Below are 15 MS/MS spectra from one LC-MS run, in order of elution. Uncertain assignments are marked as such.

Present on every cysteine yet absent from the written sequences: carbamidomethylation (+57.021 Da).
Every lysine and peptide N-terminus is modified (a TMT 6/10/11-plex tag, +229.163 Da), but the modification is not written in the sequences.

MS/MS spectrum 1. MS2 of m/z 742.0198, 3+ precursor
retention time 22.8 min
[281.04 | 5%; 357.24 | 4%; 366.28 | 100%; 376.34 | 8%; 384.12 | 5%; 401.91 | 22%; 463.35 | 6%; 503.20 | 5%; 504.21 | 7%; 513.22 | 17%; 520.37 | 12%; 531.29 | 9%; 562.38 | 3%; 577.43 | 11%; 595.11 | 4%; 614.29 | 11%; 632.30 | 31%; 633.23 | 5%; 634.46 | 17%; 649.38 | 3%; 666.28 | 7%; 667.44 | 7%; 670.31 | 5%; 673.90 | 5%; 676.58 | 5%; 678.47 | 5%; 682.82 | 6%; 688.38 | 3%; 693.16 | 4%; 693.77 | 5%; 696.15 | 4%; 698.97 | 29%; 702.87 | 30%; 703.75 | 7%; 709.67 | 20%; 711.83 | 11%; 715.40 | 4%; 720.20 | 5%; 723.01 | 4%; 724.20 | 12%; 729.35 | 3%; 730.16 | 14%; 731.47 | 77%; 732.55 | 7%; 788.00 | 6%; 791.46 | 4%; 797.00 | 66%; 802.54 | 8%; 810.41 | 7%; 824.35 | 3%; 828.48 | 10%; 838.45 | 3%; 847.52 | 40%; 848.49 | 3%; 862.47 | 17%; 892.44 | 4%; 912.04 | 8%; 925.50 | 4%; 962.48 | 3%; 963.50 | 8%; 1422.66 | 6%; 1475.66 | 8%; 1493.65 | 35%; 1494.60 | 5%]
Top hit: not identified

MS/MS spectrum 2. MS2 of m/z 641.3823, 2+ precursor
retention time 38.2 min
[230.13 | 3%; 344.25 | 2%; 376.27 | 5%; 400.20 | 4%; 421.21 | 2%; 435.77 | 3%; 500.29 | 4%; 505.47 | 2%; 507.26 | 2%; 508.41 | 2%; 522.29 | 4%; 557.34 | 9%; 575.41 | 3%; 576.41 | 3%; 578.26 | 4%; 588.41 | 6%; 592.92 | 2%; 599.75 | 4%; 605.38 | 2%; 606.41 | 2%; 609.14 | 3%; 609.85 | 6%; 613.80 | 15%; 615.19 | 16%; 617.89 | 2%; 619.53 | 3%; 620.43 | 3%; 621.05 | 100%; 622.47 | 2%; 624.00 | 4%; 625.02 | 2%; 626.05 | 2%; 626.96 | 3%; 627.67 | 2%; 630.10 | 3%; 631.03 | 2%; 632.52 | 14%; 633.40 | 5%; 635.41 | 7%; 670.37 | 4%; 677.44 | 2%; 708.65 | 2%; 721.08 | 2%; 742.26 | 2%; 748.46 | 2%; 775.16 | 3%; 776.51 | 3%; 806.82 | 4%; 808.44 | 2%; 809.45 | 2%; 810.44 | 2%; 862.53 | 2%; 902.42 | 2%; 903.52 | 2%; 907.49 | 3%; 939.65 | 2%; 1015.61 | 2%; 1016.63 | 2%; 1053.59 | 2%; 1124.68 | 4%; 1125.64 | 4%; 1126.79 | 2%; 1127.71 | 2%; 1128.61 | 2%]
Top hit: unassigned

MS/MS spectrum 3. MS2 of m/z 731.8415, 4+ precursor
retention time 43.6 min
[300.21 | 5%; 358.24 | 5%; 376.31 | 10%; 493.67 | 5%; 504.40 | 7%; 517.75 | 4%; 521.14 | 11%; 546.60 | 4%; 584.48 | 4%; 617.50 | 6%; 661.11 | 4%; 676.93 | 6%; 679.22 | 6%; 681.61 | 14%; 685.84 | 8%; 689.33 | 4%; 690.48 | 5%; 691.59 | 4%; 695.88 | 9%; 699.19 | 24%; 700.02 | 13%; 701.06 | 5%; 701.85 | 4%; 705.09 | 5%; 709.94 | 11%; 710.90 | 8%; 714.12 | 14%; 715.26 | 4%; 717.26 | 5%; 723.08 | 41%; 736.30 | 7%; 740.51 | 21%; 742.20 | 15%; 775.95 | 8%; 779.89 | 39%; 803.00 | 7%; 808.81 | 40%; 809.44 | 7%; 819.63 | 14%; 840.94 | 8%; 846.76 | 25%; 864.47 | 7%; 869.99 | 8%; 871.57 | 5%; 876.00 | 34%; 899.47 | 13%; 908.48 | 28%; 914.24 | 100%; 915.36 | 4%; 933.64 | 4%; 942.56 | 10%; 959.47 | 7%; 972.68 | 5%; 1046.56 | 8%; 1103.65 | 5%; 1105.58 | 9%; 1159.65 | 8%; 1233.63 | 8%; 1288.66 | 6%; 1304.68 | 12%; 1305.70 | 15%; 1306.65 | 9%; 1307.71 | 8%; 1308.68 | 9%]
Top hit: unknown

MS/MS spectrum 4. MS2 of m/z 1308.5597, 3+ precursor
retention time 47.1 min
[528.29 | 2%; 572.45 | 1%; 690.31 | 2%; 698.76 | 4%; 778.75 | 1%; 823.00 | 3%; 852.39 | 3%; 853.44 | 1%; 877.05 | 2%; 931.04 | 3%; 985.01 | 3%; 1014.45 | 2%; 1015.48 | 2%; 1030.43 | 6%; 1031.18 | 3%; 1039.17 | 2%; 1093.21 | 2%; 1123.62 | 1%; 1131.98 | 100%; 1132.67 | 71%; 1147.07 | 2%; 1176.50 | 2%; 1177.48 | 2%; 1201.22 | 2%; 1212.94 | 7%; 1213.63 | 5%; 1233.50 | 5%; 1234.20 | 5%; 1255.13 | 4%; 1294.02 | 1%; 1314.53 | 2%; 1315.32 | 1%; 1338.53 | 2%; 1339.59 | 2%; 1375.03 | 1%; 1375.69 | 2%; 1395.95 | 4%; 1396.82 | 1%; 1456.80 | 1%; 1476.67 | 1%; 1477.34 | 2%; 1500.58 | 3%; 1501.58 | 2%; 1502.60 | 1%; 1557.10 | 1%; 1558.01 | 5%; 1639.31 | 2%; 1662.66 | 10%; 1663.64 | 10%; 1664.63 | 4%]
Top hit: not identified

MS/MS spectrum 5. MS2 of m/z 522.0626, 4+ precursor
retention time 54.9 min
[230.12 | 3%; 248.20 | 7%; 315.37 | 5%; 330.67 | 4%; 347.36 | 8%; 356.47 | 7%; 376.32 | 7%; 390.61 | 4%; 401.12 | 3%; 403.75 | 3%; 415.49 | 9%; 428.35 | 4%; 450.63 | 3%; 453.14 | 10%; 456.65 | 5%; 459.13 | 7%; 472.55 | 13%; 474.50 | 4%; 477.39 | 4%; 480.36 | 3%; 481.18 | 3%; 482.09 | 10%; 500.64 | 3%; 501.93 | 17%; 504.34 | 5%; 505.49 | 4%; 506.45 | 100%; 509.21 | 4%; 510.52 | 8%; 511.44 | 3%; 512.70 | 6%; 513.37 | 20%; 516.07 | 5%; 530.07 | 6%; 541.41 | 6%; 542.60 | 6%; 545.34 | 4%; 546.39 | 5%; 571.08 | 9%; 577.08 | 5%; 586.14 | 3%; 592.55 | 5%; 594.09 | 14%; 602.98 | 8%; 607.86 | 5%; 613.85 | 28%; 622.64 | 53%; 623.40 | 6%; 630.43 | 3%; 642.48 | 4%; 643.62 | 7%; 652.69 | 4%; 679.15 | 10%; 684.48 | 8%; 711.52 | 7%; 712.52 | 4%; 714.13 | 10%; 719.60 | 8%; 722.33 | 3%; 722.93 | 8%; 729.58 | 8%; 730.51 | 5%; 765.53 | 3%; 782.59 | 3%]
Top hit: no peptide assigned

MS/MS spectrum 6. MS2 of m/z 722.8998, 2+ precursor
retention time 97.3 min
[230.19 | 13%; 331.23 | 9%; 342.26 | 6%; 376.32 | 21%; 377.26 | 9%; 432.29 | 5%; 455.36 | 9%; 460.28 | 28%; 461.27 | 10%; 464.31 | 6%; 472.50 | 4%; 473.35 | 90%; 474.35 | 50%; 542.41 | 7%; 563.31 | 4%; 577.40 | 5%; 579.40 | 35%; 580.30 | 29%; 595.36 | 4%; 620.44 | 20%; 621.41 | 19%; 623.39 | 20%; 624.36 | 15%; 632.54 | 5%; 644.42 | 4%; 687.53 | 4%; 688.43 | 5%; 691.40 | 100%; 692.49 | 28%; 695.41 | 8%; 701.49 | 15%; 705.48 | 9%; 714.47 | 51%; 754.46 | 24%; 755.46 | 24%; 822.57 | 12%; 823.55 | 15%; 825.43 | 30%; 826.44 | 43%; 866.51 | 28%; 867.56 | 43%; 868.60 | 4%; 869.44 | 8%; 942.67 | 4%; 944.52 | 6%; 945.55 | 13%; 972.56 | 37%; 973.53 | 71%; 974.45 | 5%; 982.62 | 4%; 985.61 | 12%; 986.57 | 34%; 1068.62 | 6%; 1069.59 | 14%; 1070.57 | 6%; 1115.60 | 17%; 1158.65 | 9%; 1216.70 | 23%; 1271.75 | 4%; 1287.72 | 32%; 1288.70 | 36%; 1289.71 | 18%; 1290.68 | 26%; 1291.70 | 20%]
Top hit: none found

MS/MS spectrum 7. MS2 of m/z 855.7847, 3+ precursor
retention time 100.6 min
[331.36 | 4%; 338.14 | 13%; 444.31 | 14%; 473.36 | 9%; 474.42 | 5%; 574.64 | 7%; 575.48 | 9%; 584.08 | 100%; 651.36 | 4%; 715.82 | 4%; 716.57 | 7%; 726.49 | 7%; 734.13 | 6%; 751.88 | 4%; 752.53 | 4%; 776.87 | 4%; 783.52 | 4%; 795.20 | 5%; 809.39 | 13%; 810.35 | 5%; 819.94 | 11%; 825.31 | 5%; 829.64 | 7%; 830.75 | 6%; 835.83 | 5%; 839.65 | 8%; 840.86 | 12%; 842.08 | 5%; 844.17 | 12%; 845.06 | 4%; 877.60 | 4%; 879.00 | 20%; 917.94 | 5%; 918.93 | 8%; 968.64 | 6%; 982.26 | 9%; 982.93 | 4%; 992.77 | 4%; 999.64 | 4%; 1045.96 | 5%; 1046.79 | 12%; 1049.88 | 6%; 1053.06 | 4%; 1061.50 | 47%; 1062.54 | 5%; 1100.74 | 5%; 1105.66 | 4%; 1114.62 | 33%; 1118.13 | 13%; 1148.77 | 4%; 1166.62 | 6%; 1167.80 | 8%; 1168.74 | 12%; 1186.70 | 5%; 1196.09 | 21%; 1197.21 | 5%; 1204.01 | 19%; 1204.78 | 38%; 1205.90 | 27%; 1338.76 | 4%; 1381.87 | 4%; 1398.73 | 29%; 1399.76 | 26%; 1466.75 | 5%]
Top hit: unknown

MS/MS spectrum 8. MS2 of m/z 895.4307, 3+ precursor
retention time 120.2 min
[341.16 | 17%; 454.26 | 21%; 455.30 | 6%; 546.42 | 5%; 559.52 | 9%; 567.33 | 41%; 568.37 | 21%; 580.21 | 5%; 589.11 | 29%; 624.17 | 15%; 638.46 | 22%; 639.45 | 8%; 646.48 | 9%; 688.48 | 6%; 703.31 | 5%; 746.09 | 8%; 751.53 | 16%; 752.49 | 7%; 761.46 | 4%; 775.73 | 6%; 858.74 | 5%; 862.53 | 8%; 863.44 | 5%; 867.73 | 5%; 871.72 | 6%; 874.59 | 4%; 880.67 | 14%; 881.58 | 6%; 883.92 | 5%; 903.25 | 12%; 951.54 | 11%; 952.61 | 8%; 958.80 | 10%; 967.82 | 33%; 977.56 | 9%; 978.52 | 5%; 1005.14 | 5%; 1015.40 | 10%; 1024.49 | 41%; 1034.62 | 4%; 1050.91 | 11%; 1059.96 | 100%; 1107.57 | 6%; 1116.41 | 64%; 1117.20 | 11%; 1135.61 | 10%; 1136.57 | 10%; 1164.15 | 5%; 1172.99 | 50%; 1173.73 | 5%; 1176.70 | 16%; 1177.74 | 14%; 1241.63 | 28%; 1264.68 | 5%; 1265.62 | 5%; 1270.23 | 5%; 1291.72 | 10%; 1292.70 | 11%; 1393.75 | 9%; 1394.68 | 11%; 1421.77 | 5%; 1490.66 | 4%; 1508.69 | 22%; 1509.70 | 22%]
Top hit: none found

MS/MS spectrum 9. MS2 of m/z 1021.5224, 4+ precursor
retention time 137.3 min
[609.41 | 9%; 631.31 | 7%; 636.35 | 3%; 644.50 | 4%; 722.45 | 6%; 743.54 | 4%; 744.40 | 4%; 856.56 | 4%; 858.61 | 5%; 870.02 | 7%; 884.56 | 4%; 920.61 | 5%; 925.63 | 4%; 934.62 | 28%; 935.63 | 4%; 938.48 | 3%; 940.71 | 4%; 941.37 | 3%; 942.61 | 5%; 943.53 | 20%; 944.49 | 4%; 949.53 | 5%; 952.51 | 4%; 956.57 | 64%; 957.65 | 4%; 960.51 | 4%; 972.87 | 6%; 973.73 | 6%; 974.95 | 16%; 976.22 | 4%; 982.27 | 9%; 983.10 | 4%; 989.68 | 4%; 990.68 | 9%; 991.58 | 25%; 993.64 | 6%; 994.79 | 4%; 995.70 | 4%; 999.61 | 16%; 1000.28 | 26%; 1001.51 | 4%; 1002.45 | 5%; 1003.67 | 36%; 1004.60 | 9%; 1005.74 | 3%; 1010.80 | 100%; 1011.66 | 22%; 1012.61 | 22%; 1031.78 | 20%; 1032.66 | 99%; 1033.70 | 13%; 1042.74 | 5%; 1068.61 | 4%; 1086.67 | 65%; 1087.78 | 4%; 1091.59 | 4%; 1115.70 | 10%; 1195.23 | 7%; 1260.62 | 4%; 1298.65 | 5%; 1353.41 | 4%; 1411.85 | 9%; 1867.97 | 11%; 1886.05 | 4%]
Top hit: none found

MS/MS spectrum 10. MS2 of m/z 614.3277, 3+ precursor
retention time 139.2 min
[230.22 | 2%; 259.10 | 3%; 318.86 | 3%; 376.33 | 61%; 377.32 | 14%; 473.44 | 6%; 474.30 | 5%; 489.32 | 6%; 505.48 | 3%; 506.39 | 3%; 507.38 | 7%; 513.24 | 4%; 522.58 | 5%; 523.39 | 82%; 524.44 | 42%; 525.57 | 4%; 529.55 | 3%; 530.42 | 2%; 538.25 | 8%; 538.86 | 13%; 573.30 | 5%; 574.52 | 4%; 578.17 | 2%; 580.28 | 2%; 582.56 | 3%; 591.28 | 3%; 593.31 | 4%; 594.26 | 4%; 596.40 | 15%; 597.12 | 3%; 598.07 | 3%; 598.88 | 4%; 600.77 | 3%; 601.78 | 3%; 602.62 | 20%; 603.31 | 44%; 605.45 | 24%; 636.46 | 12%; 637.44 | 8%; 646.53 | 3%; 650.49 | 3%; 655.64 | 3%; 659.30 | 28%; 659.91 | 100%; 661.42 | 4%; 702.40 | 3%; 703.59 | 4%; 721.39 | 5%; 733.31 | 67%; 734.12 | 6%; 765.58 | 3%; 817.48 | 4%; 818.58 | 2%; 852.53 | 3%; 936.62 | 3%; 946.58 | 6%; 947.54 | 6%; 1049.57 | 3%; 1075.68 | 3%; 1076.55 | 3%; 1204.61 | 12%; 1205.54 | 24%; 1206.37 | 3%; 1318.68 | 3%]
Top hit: no confident match

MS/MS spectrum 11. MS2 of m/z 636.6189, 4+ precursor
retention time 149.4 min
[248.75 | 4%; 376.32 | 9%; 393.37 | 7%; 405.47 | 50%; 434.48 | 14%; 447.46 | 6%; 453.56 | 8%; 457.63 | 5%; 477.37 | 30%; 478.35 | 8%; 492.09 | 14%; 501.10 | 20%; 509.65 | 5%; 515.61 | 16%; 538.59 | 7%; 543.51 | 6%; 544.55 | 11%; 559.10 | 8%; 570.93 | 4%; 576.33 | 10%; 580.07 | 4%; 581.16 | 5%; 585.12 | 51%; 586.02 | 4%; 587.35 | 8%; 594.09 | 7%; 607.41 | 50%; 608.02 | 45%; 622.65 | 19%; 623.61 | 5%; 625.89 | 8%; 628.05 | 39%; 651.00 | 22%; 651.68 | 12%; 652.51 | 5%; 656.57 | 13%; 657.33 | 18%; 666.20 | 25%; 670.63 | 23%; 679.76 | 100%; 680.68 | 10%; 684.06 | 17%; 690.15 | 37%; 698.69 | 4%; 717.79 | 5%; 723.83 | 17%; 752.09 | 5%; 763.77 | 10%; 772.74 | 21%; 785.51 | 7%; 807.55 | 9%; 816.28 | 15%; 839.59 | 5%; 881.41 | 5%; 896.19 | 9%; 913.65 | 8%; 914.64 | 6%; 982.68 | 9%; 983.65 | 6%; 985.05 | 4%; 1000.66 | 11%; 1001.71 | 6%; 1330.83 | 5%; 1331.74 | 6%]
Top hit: not identified

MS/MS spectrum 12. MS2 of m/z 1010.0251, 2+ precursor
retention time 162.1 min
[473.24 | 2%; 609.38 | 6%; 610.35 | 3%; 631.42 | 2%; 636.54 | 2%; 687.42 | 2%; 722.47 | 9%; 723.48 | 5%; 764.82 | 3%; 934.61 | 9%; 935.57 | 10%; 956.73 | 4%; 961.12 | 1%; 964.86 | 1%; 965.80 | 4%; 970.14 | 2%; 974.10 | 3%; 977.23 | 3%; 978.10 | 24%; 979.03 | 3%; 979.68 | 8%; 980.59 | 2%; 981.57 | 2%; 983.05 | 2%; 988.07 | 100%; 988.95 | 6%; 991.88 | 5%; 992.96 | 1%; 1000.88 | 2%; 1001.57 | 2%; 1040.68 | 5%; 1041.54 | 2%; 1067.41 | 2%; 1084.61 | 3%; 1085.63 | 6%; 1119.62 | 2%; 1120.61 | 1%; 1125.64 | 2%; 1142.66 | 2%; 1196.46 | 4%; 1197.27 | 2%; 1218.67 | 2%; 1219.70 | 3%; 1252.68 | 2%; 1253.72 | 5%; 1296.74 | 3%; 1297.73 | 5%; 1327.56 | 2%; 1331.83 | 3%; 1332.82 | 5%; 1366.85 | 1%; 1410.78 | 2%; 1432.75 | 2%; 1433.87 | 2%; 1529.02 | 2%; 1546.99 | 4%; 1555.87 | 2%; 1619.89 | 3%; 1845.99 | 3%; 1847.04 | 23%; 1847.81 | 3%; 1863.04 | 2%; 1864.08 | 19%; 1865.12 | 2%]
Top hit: no confident match

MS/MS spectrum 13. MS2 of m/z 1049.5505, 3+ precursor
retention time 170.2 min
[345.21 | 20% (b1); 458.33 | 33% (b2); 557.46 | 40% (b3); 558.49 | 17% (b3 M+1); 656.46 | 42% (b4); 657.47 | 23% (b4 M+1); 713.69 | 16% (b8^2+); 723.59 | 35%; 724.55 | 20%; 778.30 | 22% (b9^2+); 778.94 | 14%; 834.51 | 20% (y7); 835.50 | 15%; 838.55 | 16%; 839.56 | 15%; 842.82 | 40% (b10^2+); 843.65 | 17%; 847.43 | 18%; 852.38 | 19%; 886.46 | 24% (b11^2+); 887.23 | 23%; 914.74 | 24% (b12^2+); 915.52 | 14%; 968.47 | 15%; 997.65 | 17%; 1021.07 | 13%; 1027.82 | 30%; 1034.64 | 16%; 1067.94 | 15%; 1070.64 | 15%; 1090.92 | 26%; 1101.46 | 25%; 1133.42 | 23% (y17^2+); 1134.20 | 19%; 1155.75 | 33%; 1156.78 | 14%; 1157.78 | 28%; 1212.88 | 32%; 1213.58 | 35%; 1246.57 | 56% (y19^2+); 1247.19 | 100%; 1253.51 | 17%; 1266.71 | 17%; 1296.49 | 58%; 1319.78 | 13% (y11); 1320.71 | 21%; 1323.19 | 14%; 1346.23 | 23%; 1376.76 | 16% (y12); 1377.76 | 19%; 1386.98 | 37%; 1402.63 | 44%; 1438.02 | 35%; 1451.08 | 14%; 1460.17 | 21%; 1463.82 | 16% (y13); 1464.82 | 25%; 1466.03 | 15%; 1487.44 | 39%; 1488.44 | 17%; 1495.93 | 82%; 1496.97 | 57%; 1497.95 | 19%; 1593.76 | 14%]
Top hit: DLVVPEKWEESGPQFITNSEEVR
Confidence in the match: fairly high
PTMs: only the fixed ones
Molecular formula: C135[13C]8H222N32[15N]2O45
Precursor error: -1.3 ppm
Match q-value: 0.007
Source protein: Mitotic spindle assembly checkpoint protein MAD2A (MAD2L1, Q13257)
Residues: 160-182
Order not fixed by the main ion series: P5-E6, K7-W8, P13-I16, T17-R23

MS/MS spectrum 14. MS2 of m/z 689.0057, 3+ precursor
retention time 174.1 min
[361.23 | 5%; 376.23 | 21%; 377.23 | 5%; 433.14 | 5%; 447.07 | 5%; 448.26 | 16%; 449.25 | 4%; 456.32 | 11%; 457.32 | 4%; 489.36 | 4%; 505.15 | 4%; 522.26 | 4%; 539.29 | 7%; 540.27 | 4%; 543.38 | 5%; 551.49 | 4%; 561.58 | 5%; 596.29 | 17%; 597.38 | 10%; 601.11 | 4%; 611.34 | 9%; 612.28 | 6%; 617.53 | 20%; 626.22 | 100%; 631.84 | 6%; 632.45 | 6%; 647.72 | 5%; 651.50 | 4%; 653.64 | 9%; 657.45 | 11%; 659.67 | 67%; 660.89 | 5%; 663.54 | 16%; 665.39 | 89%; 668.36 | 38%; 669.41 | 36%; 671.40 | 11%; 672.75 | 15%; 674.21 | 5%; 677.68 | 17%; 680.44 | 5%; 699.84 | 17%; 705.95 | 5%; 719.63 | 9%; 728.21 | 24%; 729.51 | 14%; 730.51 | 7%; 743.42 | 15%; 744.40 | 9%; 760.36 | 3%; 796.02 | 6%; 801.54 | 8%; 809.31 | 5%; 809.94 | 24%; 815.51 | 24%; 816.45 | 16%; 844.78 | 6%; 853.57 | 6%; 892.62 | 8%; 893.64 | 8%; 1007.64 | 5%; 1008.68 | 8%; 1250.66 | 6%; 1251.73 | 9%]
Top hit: none found

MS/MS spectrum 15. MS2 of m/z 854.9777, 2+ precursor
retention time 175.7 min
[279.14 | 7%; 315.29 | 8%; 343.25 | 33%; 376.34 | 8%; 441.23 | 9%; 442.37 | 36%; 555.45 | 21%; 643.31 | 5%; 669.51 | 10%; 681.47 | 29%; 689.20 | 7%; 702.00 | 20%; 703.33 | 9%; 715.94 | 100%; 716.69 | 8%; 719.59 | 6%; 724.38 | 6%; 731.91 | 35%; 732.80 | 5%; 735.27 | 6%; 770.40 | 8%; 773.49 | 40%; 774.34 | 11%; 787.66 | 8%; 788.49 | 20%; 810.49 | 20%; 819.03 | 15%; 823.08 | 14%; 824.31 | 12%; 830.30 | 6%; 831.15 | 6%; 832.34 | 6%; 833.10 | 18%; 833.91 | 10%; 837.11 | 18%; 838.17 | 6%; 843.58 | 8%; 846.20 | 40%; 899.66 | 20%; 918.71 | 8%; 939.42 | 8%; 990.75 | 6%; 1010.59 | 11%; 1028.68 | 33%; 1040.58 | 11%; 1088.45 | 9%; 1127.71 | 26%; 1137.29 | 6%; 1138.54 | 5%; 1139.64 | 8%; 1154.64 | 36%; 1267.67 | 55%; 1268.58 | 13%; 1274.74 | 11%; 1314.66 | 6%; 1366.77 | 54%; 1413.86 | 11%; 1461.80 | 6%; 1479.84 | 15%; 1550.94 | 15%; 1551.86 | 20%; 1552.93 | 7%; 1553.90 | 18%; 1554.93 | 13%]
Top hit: none found

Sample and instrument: The biological source of the sample is Homo sapiens. Recorded for this sample: run type: fraction series; strain: Jurkat; material: cells; health: T-cell acute lymphoblastic leukemia cell line; time: 4 hours; tmt channels: vehicle (DMSO) x3, ALV1 1 µM, ALV2 1 µM; fraction: 11. The sample was digested using trypsin. Instrument: Orbitrap Fusion Lumos; fragmentation: CID. The fragment scans are low resolution (about ±0.5 m/z).